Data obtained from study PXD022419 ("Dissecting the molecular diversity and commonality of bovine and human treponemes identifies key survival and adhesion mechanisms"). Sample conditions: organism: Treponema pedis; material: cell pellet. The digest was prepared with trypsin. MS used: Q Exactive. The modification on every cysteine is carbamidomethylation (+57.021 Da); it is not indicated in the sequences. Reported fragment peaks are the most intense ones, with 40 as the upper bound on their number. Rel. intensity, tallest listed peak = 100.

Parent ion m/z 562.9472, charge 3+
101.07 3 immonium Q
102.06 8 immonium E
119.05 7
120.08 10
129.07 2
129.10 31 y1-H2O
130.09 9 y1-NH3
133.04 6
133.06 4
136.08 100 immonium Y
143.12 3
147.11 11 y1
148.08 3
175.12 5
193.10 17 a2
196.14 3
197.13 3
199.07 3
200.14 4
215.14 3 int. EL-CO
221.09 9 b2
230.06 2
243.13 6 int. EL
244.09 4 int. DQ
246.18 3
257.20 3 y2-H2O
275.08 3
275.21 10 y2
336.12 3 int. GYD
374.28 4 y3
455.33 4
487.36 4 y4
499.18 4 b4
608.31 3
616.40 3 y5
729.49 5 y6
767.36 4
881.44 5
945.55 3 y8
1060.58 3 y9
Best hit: YGYDQDSELELVKK (confident)
PTMs: none
Calculated mass: 1685.8148 Da
Error: +2.9 ppm
Explained intensity: 76%
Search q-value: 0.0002
Protein: Formate--tetrahydrofolate ligase (fhs, S6A2T9)
Precursor neutral mass: 1685.820 Da